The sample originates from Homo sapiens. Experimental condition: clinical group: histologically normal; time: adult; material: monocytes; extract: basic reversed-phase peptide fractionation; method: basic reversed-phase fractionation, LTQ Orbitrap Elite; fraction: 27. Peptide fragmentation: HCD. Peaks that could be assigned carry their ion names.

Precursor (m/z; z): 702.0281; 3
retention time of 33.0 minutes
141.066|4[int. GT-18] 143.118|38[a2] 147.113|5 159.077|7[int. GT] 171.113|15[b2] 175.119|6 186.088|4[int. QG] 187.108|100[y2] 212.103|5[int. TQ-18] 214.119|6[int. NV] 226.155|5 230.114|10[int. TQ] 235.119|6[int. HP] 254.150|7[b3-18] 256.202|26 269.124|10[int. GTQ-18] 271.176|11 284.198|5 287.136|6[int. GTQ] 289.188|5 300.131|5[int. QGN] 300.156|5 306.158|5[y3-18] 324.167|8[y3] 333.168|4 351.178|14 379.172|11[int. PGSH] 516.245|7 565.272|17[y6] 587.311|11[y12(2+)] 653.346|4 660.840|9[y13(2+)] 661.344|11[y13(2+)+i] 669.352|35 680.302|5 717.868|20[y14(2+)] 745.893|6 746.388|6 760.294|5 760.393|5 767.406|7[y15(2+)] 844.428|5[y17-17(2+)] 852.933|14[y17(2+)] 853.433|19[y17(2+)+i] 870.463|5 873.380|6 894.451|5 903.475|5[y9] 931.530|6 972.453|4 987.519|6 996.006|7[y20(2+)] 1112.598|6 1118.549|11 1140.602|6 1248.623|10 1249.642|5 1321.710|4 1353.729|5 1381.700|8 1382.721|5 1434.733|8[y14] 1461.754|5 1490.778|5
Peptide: IGTQGNVNFGGRPQLPGSHPA
How sure: near certain, 99%
PTMs: none
Chemical formula: C91H142N30O28
Calculated mass: 2103.0610 Da
Intensity explained: 59%
Source protein: Tyrosine-protein kinase SYK (SYK, P43405)
Location: 262-282
Species: Homo sapiens
Neutral mass: 2103.062 Da
Order taken from the database: T3-Q4, G5-N6, G10-R12, P13-L15, P16-S18, P20-A21